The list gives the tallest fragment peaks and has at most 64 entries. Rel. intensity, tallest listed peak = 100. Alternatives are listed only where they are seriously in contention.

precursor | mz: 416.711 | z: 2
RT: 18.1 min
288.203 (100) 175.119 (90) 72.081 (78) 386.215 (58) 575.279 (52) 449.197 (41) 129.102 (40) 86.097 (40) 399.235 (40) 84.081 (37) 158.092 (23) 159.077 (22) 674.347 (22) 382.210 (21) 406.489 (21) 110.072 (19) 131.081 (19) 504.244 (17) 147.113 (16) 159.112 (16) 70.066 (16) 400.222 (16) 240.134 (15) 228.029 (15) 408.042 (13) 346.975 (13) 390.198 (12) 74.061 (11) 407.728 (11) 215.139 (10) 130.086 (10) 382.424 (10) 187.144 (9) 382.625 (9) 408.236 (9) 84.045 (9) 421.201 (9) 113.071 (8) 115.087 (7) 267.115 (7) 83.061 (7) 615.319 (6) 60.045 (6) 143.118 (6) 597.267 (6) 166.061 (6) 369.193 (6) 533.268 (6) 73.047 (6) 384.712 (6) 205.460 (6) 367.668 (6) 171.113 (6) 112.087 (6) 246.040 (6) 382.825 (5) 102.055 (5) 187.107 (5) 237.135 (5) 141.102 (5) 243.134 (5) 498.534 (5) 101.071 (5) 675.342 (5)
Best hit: ASVANGGEK - 99%
Chemical formula: C33H57N11O14; Theoretical neutral mass: 831.4086 Da; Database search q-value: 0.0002; Order not fixed by the main ion series: A1-S2, G6-E8
Matched peaks:
147.113	y(1)
390.198	y(4)
504.244	y(5)
575.279	y(6)
674.347	y(7)
159.077	b(2)
129.102	y(1)-H2O
130.086	y(1)-NH3
240.134	b(3)-H2O
131.081	a(2)
60.045	immonium S
72.081	immonium V
84.045	immonium E-H2O
84.081	immonium K-NH3
102.055	immonium E

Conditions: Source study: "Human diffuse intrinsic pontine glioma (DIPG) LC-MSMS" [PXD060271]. The analysed material came from Homo sapiens. Experimental condition: material: cells; extract: anti-Flag immunoprecipitation. The proteins had been digested by trypsin. Instrument: Q Exactive HF, HCD.